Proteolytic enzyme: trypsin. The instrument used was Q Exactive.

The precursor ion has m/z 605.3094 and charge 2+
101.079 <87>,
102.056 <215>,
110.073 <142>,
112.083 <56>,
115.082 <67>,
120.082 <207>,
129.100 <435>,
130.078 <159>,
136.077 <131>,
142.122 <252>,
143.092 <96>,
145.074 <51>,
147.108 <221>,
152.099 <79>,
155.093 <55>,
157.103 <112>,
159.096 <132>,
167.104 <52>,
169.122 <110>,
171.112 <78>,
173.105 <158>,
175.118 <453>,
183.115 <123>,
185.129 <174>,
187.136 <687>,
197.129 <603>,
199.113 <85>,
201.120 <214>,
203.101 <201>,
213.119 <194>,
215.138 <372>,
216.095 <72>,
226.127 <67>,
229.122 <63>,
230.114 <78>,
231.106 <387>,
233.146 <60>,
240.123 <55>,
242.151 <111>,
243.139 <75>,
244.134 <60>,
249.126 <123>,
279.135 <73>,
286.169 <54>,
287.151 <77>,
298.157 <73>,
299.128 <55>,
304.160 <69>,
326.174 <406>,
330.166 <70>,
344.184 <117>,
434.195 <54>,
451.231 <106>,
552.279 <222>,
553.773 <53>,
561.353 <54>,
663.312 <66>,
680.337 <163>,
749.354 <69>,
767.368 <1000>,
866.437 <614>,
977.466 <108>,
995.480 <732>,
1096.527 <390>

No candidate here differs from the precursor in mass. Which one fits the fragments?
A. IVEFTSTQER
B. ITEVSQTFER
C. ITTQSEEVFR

(B)
Matched b and y fragment ions: 3 for A, 11 for B and 4 for C.

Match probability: 99%
Annotated peaks:
102.056	Imm-E
120.082	Imm-F
175.118	y1
197.129	b2-H2O
215.138	b2
230.114	QT internal
304.160	y2
326.174	b3-H2O
330.166	TEV internal
344.184	b3
451.231	y3
552.279	y4
663.312	y5-NH3
680.337	y5
749.354	y6-H2O
767.368	y6
866.437	y7
977.466	y8-H2O
995.480	y8
1096.527	y9